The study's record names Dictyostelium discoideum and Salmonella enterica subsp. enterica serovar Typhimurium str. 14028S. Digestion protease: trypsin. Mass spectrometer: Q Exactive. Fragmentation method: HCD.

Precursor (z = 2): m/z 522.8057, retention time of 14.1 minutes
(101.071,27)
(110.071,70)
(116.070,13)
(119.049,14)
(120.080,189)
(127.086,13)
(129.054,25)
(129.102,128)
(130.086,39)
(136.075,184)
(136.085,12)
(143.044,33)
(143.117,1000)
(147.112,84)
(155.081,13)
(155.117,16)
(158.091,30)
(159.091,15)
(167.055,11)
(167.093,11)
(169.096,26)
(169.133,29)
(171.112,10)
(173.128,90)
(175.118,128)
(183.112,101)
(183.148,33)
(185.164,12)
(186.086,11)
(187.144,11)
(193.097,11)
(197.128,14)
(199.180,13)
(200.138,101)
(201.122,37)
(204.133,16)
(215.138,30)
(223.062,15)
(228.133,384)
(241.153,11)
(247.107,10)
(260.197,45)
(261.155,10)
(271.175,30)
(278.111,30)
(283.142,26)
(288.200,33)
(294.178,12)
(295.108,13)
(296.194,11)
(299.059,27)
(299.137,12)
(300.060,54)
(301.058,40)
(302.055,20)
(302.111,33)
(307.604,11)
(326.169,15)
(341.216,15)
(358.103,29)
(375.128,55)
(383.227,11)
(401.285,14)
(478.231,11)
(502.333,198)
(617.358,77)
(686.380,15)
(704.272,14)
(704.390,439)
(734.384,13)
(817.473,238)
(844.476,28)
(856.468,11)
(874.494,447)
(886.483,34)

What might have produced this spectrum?
(cam)-LGISDTLIR
Confidence in the match: 0.85
Could also be: another sequence or form 0.15

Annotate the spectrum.
a1 = 143.12, y1-NH3 = 158.09, b1 = 171.11, IS-CO internal = 173.13, y1 = 175.12, IS-H2O internal = 183.11, TL-CO internal = 187.14, TL-H2O internal = 197.13, a2 = 200.14, IS internal = 201.12, TL internal = 215.14, b2 = 228.13, y2-NH3 = 271.18, y2 = 288.20, b3 = 341.22, y3 = 401.29, y4 = 502.33, y5 = 617.36, y6-H2O = 686.38, y6 = 704.39, y7 = 817.47, y8 = 874.49

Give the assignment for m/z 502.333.
The signal at m/z 502.333 corresponds to y4, namely the last 4 residues (TLIR), charge 1+.

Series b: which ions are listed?
b1, b2 and b3.